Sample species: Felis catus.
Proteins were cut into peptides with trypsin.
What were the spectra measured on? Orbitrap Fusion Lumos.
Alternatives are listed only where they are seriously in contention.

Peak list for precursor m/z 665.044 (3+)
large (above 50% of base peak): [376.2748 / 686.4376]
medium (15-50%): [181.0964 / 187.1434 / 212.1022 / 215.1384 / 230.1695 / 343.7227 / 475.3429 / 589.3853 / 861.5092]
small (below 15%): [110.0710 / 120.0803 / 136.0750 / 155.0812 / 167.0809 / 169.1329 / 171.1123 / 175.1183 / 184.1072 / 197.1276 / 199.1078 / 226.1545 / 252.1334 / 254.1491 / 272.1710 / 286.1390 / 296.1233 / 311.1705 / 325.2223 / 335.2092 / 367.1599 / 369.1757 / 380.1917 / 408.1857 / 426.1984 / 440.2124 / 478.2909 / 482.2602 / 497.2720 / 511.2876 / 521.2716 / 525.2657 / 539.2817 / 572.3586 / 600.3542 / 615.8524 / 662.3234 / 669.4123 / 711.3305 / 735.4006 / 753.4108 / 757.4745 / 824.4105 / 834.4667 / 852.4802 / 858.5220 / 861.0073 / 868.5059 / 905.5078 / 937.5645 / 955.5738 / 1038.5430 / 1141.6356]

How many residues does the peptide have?
The peptide has 18 residues.

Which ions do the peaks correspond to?
376.2748 (y1); 475.3429 (y2); 589.3853 (y3); 686.4376 (y4); 343.7227 (y4(2+)); 757.4745 (y5); 858.5220 (y6); 955.5738 (y7); 478.2909 (y7(2+)); 1141.6356 (y9); 215.1384 (b2); 753.4108 (b8); 852.4802 (b9); 1038.5430 (b11); 572.3586 (y3-NH3); 669.4123 (y4-NH3); 335.2092 (y4-NH3(2+)); 937.5645 (y7-H2O); 197.1276 (b2-H2O); 482.2602 (b5-H2O); 539.2817 (b6-H2O); 735.4006 (b8-H2O); 834.4667 (b9-H2O); 905.5078 (b10-H2O); 187.1434 (a2); 155.0812 (internal-GP); 171.1123 (internal-LG); 181.0964 (internal-PT-H2O); 184.1072 (internal-PN-CO); 199.1078 (internal-PT); 212.1022 (internal-PN); 254.1491 (internal-GPV); 286.1390 (internal-LGD); 311.1705 (internal-PNV); 369.1757 (internal-DGPV); 230.1695 (cleaved tag)

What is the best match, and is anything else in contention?
1) TLLGDGPVVADPTAPNVK(tmt) | 99%

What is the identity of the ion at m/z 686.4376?
m/z 686.4376, ion y4, the last 4 residues (PNVK), charge 1+.